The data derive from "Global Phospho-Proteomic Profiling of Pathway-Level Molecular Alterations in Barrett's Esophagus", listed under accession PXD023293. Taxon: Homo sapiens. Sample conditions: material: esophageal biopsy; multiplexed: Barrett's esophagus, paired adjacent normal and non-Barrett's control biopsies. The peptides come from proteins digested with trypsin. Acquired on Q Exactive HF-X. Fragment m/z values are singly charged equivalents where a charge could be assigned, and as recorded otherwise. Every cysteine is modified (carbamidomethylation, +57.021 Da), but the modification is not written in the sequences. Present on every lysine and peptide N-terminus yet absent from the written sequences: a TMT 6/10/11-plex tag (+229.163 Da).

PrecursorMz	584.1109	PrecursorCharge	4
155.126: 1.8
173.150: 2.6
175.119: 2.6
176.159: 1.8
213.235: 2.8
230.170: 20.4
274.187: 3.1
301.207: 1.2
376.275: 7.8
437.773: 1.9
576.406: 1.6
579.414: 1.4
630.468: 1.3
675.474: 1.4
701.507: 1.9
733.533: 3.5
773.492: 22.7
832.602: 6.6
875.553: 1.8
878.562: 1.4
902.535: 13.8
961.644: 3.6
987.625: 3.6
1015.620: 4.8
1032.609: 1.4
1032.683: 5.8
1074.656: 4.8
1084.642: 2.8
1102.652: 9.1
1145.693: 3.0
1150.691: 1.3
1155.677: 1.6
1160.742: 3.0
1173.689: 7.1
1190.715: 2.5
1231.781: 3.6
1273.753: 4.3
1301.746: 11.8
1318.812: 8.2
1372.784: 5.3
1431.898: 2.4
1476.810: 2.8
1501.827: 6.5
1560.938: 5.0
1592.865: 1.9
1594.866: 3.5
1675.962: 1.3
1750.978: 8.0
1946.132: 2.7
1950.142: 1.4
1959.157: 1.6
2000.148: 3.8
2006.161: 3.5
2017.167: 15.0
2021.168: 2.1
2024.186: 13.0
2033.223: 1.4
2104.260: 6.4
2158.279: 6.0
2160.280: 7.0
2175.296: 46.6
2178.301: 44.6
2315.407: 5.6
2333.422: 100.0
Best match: AKDELSAQAEVKK - firm, 99%
Mods: only the fixed ones
Elemental formula: C92[13C]16H185N21[15N]4O30
Calculated monoisotopic mass: 2332.4137 Da
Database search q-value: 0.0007
Protein: Spectrin beta chain, non-erythrocytic 2 (SPTBN2, O15020)
Observed mass: 2332.414 Da
Fragment ions: [(376.275, "y1"), (733.533, "y2"), (832.602, "y3"), (961.644, "y4"), (1032.683, "y5"), (1160.742, "y6"), (1231.781, "y7"), (1318.812, "y8"), (1431.898, "y9"), (1560.938, "y10"), (1675.962, "y11"), (2033.223, "y12"), (301.207, "b1"), (773.492, "b3"), (902.535, "b4"), (1015.620, "b5"), (1102.652, "b6"), (1173.689, "b7"), (1301.746, "b8"), (1372.784, "b9"), (1501.827, "b10"), (1084.642, "b6-18"), (1155.677, "b7-18"), (630.468, "a2"), (987.625, "a5"), (1074.656, "a6"), (1145.693, "a7"), (1273.753, "a8"), (2333.422, "parent"), (230.170, "whole tag")]